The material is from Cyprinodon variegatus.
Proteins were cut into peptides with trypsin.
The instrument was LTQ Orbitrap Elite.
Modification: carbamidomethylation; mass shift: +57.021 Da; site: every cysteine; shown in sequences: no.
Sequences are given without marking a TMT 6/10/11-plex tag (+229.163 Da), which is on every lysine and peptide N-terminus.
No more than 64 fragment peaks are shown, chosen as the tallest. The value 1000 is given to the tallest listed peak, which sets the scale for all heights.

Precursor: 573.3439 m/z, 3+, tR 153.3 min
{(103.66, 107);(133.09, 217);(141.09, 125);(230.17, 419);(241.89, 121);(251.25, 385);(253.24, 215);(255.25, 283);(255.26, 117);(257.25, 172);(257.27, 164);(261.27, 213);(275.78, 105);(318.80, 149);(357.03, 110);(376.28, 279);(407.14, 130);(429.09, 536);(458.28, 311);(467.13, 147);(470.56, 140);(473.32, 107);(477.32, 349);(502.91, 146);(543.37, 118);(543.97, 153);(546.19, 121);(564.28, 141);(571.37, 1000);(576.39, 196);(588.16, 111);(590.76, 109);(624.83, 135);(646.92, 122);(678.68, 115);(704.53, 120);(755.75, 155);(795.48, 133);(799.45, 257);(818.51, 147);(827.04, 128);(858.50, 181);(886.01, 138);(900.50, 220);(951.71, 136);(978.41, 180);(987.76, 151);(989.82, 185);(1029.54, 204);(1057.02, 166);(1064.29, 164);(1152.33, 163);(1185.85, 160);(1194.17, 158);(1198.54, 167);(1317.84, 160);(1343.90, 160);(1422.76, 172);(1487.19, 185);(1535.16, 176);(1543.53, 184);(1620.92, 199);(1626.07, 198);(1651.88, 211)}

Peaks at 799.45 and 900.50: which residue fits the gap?
It works out to 101.05, which fits threonine (T) (residue mass 101.05).

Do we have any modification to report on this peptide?
No, none to report.

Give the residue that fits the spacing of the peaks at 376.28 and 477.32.
The spacing comes out at 101.04. That corresponds to threonine (T), residue mass 101.05.

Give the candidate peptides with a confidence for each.
LDLPMTEIVTK 99%

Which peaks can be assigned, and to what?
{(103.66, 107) unknown;(133.09, 217) unknown;(141.09, 125) unknown;(230.17, 419) intact tag;(241.89, 121) unknown;(251.25, 385) unknown;(253.24, 215) unknown;(255.25, 283) unknown;(255.26, 117) unknown;(257.25, 172) unknown;(257.27, 164) unknown;(261.27, 213) unknown;(275.78, 105) unknown;(318.80, 149) unknown;(357.03, 110) unknown;(376.28, 279) y1;(407.14, 130) unknown;(429.09, 536) unknown;(458.28, 311) b2;(467.13, 147) unknown;(470.56, 140) unknown;(473.32, 107) unknown;(477.32, 349) y2;(502.91, 146) unknown;(543.37, 118) a3;(543.97, 153) unknown;(546.19, 121) unknown;(564.28, 141) unknown;(571.37, 1000) b3;(576.39, 196) y3;(588.16, 111) unknown;(590.76, 109) unknown;(624.83, 135) unknown;(646.92, 122) unknown;(678.68, 115) unknown;(704.53, 120) unknown;(755.75, 155) unknown;(795.48, 133) unknown;(799.45, 257) b5;(818.51, 147) y5;(827.04, 128) unknown;(858.50, 181) unknown;(886.01, 138) unknown;(900.50, 220) b6;(951.71, 136) unknown;(978.41, 180) unknown;(987.76, 151) unknown;(989.82, 185) unknown;(1029.54, 204) b7;(1057.02, 166) unknown;(1064.29, 164) unknown;(1152.33, 163) unknown;(1185.85, 160) unknown;(1194.17, 158) unknown;(1198.54, 167) unknown;(1317.84, 160) unknown;(1343.90, 160) unknown;(1422.76, 172) unknown;(1487.19, 185) unknown;(1535.16, 176) unknown;(1543.53, 184) unknown;(1620.92, 199) unknown;(1626.07, 198) unknown;(1651.88, 211) unknown}

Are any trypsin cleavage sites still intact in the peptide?
There are none.

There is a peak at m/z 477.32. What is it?
That's y2 at m/z 477.32, in other words the last 2 residues (TK), charge 1+.

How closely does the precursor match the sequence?
The theoretical m/z is 573.3440, which gives an error of -0.2 ppm.

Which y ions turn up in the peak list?
y1, y2, y3 and y5.